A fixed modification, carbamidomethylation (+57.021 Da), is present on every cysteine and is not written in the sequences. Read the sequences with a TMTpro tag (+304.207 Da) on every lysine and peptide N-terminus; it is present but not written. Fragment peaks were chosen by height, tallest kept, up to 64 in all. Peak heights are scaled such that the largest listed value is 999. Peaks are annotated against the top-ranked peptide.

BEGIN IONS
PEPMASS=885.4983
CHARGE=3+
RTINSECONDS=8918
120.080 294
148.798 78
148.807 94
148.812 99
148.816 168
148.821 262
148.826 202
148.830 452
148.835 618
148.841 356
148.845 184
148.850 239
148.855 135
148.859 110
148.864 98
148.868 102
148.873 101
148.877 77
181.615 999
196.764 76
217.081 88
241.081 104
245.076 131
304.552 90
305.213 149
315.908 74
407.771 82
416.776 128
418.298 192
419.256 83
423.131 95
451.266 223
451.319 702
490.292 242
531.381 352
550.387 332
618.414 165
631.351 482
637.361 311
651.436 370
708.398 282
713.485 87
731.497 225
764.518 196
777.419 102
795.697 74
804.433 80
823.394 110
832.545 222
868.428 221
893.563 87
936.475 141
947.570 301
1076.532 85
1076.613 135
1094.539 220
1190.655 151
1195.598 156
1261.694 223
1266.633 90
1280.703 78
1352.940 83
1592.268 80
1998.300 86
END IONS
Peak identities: whole tag = 305.213, b1 = 418.298, y1 = 451.319, b2 = 531.381, y2 = 550.387, b3 = 618.414, y3 = 651.436, b4-18 = 713.485, b4 = 731.497, y4 = 764.518, b5 = 832.545, y5 = 893.563, b6 = 947.570, b7 = 1076.613, b8 = 1190.655, b9 = 1261.694, y9 = 1280.703
Call: LISLTDENALSGNEELTVK (0.99)
Formula: C103[13C]14H198N24[15N]4O40; Calculated mass: 2653.4671 Da; Error: +2.2 ppm; Share of listed intensity explained: 31%; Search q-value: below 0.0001; Protein match: Endoplasmin (HSP90B1, P14625); Position in protein: 117-135; Taxon: Homo sapiens; Observed mass: 2653.473 Da; Residues whose order the peaks leave open: S11-E14

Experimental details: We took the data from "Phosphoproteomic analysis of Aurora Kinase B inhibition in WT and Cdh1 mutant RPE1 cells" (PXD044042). Sample from Homo sapiens. The sample: strain: RPE1; material: cells; tmt mix: wild type and Cdh1 mutant, barasertib and untreated. Cleaved with trypsin. The peptide ions were fragmented by HCD; the mass spectrometer was Orbitrap Eclipse.